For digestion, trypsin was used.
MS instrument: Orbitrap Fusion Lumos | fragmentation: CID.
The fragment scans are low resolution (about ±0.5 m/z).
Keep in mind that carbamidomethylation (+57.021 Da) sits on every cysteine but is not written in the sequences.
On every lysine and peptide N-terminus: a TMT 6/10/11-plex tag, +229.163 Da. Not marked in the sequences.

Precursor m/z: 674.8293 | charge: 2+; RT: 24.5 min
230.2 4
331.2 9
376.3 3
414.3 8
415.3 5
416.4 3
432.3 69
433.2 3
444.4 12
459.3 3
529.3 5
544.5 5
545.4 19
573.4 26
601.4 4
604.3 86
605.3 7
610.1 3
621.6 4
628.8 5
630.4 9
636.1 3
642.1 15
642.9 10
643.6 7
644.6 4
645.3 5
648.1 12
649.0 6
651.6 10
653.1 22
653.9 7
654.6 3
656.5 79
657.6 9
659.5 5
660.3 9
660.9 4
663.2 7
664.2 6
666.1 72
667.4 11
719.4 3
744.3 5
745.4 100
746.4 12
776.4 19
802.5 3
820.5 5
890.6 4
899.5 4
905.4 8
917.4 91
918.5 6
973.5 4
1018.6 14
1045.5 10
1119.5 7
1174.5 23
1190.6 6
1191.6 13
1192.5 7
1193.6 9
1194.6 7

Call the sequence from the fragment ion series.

Precursor: m/z 674.8293; charge: 2+; neutral mass: 1347.644 Da.

y ions, from the C-terminus, starting at water plus a proton (19.018):
y ion 432.3: +413.3 = a gap, left open
y ion 604.3: +172.0 = a mass that would fit A + T, or D + G
y ion 719.4: +115.1 = D
y ion 776.4: +57.0 = G
y ion 905.4: +129.0 = E
y ion 1018.6: +113.2 = L/I
Final y -> MH+: 330.1 = T with the terminal +229.16

b ladder (N-terminus first), start = proton (1.007):
b1 331.2: +330.2 = T with the terminal +229.16
b2 444.4: +113.2 = L/I
b3 573.4: +129.0 = E
b4 630.4: +57.0 = G
b5 745.4: +115.0 = D
b6 802.5: +57.1 = G
b7 917.4: +114.9 = D
b8 1045.5: +128.1 = Q
b9 1174.5: +129.0 = E
Subtract the last b ion from the whole peptide (MH+, less water): 156.1 = R

The matching peptide is TLEGDGDQER; 1347.647 Da is its calculated mass. The ladders do not distinguish L from I.

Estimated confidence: near certain, 99%
Identified fragments:
b5	745.4
b7	917.4
y5	604.3
precursor-H2O++	666.1
y3	432.3
b3	573.4
b9	1174.5
a3	545.4
y7	776.4
y9	1018.6
b2	444.4
b5 isotope	746.4
b8	1045.5
b1	331.2
b4	630.4
y3-H2O	414.3
y8	905.4
y5 isotope	605.3
b7 isotope	918.5
y4-H2O	529.3
b7-H2O	899.5
b6	802.5
y6	719.4
y3 isotope	433.2